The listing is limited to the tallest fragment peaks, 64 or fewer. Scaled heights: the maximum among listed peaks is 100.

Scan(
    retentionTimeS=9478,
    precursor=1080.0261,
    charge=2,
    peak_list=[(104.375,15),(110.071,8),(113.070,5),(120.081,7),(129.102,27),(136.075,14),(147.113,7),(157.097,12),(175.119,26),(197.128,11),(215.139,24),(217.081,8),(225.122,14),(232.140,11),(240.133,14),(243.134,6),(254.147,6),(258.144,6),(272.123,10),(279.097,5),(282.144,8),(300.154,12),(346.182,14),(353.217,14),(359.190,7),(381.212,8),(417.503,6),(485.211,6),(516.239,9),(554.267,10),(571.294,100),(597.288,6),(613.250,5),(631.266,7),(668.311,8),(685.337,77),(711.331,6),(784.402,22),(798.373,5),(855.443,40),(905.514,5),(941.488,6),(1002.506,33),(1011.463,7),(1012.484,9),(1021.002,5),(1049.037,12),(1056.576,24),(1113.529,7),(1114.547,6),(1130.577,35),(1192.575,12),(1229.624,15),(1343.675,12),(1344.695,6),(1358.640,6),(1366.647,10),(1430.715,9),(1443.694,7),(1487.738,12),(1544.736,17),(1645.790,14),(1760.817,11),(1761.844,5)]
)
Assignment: EIGVDTGGSNVQFAVNPQNGR
Probability: 99%
PTMs: none; Monoisotopic mass: 2158.0403 Da; Error: -1.2 ppm; Explained intensity: 71%; Cleavages seen: 18 of 20; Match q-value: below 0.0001; From protein: Carbamoyl phosphate synthase large chain (carB, A0ABR4R870); Protein's organism: Bordetella bronchiseptica; Order not shown by the fragments: E1-I2, P17-Q18
Labelled peaks:
  120.081 imm. F
  129.102 internal GV-CO
  157.097 internal GV
  175.119 y1+
  215.139 a2+
  217.081 internal DT
  225.122 b2-H2O+
  232.140 y2+
  243.134 b2+
  272.123 internal GVD
  282.144 b3-H2O+
  300.154 b3+
  346.182 y3+
  381.212 b4-H2O+
  554.267 y5-NH3+
  571.294 y5+
  597.288 b6-H2O+
  668.311 y6-NH3+
  685.337 y6+
  711.331 b8-H2O+
  784.402 y7+
  798.373 b9-H2O+
  855.443 y8+
  1002.506 y9+
  1011.463 b11-H2O+
  1113.529 y10-NH3+
  1130.577 y10+
  1229.624 y11+
  1343.675 y12+
  1358.640 b14-NH3+
  1430.715 y13+
  1487.738 y14+
  1544.736 y15+
  1645.790 y16+
  1760.817 y17+

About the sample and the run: Origin (species): Bordetella bronchiseptica. The study examines how Bordetella species cope with copper excess. Bacteria grown in Stainer-Scholte medium with or without 2 mM CuSO4 were analysed by shotgun proteomics of soluble and insoluble fractions to find copper-induced proteins. Digestion enzyme: trypsin. The mass spectrometer was Q Exactive.